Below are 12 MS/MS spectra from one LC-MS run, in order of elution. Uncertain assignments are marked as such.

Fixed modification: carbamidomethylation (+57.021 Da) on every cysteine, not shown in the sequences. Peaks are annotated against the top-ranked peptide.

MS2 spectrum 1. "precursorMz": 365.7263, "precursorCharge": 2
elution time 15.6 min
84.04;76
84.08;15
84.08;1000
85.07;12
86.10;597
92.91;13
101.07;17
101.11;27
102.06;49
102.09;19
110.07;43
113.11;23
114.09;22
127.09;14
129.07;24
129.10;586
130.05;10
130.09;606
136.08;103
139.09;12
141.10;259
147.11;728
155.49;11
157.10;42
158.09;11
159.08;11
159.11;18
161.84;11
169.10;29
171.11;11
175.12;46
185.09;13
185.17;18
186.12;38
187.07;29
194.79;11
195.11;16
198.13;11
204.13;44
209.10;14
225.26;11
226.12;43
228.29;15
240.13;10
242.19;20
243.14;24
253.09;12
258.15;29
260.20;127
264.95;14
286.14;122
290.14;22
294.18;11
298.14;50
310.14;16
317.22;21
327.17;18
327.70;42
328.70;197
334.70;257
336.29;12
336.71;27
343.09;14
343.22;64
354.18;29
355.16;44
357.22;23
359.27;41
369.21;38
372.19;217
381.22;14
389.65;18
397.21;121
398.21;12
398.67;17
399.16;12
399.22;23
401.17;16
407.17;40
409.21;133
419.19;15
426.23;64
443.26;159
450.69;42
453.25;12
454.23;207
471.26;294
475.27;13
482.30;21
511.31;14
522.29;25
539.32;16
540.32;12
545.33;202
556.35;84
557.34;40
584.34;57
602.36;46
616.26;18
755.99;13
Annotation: y1 (147.11), y2 (260.20), y3 (359.27), b2 (159.08), b3 (258.15), b4 (372.19), b5 (471.26), b6 (584.34), y1-H2O (129.10), y1-NH3 (130.09), y2-H2O (242.19), b3-H2O (240.13), b4-H2O (354.18), b4-NH3 (355.16), b5-H2O (453.25), b5-NH3 (454.23), a5 (443.26), a6 (556.35), imm(K-NH3) (84.08), imm(L/I) (86.10), imm(K) (101.11)
Ranking:
- TGVNVLK 0.40

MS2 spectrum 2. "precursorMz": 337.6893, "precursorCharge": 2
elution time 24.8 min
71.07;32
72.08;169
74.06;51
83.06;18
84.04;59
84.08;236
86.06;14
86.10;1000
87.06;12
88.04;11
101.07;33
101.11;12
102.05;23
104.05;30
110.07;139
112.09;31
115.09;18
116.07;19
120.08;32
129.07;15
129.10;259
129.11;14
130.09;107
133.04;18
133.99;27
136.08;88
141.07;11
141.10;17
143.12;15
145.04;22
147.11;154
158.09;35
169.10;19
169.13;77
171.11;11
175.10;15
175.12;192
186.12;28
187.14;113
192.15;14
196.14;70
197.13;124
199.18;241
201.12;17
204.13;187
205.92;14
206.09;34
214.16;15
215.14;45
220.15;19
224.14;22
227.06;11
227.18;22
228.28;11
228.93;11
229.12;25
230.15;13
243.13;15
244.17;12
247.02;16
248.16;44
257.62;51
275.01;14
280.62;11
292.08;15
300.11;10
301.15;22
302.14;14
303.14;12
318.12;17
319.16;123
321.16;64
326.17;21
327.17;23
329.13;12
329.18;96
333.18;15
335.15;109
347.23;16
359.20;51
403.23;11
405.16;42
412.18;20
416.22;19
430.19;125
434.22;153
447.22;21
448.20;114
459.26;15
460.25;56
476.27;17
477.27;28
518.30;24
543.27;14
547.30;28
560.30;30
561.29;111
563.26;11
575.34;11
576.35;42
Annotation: nothing assigned
Ranking: unidentified

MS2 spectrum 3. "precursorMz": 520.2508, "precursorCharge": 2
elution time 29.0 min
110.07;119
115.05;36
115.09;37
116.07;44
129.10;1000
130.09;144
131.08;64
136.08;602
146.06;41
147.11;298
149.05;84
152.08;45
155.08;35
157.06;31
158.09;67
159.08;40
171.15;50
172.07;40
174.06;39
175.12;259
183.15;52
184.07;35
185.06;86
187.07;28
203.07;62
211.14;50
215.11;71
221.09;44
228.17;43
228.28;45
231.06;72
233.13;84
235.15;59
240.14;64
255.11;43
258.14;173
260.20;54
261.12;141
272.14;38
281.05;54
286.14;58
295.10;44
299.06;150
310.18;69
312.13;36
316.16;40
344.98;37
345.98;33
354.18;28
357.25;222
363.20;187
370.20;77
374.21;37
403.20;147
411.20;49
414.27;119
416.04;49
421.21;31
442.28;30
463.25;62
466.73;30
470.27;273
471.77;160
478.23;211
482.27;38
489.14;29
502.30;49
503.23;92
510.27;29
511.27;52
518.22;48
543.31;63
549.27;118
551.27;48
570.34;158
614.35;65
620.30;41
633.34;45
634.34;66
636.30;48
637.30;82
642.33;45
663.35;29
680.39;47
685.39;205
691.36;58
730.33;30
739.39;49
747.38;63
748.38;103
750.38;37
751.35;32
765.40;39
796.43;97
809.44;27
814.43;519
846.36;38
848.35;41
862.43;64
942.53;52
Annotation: y1 (147.11), y2 (310.18), y5 (680.39), y6 (809.44), b2 (231.06), b4 (489.14), b6 (730.33), y1-H2O (129.10), y1-NH3 (130.09), a2 (203.07), imm(Y) (136.08)
Ranking:
- DDEEKIYK 0.50

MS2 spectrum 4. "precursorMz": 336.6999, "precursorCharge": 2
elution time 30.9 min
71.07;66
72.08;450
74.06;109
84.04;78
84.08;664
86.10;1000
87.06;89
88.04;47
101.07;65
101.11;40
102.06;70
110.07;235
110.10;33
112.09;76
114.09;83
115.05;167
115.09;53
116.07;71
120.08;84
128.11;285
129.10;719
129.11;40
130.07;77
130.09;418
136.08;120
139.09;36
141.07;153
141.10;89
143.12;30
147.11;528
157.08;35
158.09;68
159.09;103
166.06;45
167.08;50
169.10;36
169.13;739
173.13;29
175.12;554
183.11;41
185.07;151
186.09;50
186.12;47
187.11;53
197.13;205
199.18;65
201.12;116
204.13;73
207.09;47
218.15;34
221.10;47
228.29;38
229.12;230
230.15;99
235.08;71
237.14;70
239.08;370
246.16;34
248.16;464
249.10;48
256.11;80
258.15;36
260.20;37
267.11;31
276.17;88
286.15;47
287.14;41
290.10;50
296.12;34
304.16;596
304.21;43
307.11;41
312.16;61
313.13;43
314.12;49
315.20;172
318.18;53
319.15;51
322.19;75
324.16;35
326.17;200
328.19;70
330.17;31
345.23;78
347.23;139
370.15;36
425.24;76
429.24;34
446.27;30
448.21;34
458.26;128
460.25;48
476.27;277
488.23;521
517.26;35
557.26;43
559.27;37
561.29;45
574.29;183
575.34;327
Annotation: nothing assigned
Ranking: no reliable match

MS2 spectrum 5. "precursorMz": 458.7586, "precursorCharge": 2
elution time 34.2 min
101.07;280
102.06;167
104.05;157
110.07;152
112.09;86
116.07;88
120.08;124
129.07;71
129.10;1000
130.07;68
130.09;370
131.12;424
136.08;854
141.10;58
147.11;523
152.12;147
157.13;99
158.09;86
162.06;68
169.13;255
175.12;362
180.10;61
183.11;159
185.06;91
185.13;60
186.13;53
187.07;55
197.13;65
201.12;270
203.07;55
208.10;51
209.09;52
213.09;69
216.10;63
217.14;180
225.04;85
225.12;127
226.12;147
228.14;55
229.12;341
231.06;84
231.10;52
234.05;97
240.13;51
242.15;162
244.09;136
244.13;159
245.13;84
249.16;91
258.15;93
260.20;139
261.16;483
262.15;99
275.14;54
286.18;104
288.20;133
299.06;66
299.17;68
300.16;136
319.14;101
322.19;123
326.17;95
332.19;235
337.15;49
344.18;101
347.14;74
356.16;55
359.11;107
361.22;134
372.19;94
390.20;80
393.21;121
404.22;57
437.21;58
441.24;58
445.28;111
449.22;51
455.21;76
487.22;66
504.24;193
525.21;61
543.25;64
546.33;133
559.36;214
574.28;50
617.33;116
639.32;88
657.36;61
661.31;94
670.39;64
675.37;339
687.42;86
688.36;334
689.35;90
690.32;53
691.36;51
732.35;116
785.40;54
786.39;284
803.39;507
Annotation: y1 (147.11), y2 (261.16), y3 (332.19), y4 (445.28), y5 (546.33), y6 (675.37), b2 (242.15), y1-H2O (129.10), y1-NH3 (130.09), y2-NH3 (244.13), y6-H2O (657.36), y7-H2O++ (393.21), b2-NH3 (225.12), b4-NH3 (455.21), TLA internal (286.18), LAN internal (299.17), ETL-H2O internal (326.17), ETL internal (344.18), imm(Q) (101.07), imm(E) (102.06)
Ranking:
- LQETLANK 0.95
Likely co-fragmented peptide: IDALNENK, charge 2, m/z 458.74; its peaks: b2 (229.12), b3 (300.16), y3 (390.20), y4 (504.24), y5 (617.33), y6 (688.36), y7 (803.39)

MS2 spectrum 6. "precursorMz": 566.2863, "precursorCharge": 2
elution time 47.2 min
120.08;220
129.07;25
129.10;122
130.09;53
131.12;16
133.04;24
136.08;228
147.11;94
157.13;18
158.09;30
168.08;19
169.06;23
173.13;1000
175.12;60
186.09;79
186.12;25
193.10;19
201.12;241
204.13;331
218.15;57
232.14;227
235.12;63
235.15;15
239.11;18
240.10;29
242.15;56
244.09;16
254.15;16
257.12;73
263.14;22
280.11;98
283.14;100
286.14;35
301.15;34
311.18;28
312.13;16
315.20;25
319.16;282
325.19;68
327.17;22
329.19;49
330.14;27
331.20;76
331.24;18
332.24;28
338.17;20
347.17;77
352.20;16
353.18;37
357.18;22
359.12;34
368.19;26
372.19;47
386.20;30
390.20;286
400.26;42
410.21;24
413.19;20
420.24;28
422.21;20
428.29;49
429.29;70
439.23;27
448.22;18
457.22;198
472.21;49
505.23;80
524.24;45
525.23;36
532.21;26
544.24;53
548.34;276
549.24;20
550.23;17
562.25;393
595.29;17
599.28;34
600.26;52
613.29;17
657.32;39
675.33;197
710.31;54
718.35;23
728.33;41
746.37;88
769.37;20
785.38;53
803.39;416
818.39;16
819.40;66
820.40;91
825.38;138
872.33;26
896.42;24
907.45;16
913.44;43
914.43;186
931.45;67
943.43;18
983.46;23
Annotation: nothing assigned
Ranking: no peptide assigned

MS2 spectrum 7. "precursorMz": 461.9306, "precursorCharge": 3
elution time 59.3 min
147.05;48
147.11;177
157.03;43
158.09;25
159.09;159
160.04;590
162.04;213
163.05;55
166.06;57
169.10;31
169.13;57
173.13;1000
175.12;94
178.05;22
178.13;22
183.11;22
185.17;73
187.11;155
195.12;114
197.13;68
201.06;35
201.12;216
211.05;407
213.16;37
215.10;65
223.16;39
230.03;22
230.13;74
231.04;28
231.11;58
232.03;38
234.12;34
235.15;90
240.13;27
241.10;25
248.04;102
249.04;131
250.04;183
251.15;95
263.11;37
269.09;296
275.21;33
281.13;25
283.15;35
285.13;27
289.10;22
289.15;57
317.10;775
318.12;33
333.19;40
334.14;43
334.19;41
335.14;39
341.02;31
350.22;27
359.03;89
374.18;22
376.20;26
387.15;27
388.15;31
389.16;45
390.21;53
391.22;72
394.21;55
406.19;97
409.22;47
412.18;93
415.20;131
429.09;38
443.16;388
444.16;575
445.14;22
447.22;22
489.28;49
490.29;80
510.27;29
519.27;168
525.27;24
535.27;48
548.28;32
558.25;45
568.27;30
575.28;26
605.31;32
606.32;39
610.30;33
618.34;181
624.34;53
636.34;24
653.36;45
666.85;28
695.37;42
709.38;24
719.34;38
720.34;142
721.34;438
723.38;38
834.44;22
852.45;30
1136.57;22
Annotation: y1 (175.12), y3 (406.19), y4 (519.27), y5 (618.34), b6 (653.36), y1-NH3 (158.09), y2-NH3 (318.12), y3-NH3 (389.16), b4-NH3++ (197.13), b6-NH3 (636.34)
Ranking:
- LKPANEIVIACR 0.85

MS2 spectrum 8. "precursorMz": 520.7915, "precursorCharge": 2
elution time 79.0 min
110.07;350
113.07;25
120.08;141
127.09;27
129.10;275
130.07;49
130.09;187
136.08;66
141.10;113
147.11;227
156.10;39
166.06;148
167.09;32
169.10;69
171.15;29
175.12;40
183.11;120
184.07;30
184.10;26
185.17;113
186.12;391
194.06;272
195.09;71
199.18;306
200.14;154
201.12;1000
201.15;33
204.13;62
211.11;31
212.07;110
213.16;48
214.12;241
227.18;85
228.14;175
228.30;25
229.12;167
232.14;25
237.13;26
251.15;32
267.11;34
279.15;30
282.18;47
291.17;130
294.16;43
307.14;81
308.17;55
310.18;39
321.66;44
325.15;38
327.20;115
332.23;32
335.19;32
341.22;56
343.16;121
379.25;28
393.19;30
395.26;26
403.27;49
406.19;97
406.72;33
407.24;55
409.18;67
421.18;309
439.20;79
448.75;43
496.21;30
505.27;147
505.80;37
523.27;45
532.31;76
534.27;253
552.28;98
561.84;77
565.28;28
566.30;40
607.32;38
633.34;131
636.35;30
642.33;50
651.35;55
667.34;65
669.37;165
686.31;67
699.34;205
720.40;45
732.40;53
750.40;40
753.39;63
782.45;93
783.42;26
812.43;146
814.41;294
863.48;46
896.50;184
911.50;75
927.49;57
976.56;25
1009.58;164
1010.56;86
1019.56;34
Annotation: nothing assigned
Ranking: unidentified

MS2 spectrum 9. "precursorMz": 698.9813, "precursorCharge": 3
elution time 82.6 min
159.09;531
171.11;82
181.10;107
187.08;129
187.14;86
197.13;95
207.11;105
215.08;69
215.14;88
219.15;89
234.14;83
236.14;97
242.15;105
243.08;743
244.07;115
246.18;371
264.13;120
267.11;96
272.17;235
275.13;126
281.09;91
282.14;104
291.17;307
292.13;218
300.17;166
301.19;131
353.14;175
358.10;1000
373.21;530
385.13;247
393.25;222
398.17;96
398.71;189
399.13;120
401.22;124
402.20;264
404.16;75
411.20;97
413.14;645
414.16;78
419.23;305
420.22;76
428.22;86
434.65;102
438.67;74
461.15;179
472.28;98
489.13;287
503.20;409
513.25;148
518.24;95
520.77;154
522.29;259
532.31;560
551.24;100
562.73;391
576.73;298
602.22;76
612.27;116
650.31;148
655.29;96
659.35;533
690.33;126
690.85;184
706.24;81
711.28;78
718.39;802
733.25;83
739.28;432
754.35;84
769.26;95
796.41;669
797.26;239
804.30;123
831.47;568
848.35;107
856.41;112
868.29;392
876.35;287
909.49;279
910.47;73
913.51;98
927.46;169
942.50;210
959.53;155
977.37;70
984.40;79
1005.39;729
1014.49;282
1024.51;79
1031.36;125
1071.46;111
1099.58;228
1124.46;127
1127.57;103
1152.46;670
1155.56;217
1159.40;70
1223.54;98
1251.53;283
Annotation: nothing assigned
Ranking: not identified

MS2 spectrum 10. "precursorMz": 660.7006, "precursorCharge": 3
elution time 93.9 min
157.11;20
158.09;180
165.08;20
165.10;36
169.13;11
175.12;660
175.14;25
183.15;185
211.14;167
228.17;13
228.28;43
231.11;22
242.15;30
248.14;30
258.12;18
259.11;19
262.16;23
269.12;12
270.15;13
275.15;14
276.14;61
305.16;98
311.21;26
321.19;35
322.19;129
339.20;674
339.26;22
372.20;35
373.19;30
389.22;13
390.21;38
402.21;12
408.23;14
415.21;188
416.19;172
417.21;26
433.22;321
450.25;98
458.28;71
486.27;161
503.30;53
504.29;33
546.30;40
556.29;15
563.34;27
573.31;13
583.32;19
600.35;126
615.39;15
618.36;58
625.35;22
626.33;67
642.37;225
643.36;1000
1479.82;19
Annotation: nothing assigned
Ranking: none found

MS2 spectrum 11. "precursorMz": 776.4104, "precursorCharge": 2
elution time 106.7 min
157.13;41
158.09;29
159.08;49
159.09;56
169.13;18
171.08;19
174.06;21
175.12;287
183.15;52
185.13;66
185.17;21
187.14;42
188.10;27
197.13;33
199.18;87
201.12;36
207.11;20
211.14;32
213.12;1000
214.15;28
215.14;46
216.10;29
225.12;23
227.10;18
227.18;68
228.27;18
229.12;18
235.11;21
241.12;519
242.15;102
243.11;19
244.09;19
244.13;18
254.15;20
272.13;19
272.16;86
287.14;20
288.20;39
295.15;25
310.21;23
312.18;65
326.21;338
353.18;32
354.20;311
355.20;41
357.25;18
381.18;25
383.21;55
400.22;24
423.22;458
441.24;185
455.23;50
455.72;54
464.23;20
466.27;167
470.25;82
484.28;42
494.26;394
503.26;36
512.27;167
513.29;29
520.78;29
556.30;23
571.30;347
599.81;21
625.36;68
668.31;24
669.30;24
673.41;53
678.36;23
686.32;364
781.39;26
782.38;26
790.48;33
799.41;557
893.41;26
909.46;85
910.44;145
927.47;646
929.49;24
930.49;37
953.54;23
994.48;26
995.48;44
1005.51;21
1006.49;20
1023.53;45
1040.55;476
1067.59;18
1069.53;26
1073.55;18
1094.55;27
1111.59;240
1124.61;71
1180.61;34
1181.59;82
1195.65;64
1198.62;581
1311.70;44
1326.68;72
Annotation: nothing assigned
Ranking: unidentified

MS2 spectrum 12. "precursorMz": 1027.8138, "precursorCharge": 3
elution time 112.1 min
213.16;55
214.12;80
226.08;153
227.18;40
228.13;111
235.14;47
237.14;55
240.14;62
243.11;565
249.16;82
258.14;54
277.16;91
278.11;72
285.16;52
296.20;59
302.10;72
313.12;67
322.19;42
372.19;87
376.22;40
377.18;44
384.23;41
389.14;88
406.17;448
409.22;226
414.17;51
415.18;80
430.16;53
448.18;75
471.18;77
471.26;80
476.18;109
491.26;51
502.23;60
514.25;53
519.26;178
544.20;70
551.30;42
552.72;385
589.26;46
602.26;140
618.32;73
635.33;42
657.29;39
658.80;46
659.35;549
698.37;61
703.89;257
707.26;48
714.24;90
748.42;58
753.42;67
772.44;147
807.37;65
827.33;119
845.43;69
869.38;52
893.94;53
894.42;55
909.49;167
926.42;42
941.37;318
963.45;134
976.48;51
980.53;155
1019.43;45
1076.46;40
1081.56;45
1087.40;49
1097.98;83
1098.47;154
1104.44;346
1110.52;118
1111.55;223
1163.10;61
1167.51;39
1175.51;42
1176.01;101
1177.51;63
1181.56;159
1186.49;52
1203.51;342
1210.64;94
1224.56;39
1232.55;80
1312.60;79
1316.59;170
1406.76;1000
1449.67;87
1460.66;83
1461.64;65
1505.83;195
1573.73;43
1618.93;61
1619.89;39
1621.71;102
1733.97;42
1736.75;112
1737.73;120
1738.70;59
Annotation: nothing assigned
Ranking: unknown

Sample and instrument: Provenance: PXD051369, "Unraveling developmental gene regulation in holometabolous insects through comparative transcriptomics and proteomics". Source species: Bombyx mori. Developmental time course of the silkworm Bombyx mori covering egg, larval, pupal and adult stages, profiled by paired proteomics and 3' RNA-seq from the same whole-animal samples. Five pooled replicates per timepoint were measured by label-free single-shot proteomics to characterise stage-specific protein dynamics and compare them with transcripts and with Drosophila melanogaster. The sample: material: whole animal; time: egg, freshly laid (white); stage: egg. Proteins were subjected to digestion with trypsin. These are HCD spectra acquired on Orbitrap Exploris 480.